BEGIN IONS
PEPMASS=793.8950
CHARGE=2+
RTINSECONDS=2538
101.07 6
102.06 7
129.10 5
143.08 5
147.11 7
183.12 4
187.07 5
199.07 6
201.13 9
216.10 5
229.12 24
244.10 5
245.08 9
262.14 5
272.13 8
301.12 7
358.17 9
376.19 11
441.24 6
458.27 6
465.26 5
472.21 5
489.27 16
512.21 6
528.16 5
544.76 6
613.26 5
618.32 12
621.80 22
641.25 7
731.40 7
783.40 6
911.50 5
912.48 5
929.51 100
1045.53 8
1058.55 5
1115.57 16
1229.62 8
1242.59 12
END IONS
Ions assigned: {"y1+ +K": 147.11, "y2+ +D": 262.14, "y3+ +N": 376.19, "y4+ +L": 489.27, "y5+ +E": 618.32, "y6+ +L": 731.40, "y8+ +PT": 929.51, "y8++": 465.26, "y9+ +E": 1058.55, "y10+ +G": 1115.57, "y11+ +N": 1229.62, "b2+ +LD": 229.12, "b3+ +E": 358.17, "b4+ +N": 472.21, "y1-H2O+": 129.10, "y8-H2O+": 911.50, "y8-NH3+": 912.48, "b5-NH3+": 512.21, "b6-NH3+": 641.25, "a2+": 201.13, "int. GE": 187.07, "int. EN-CO": 216.10, "int. EN": 244.10, "int. DE": 245.08, "int. ENG": 301.12, "int. EPTL": 441.24, "Imm-E": 102.06}
Best hit: LDENGEPTLELNDK (99%)
Modified residues: none
Monoisotopic mass: 1585.7471 Da
Precursor error: +17.8 ppm
Cleavages seen: 11 of 13
Taxon: Carnobacterium maltaromaticum
Precursor neutral mass: 1585.775 Da

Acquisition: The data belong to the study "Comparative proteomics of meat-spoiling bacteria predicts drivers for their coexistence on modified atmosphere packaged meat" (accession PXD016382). Sample details: material: bacterial cells; medium: meat simulation medium; time: exponential growth phase. Proteins were cut into peptides with trypsin. Instrument and fragmentation method: Q Exactive HF-X, HCD.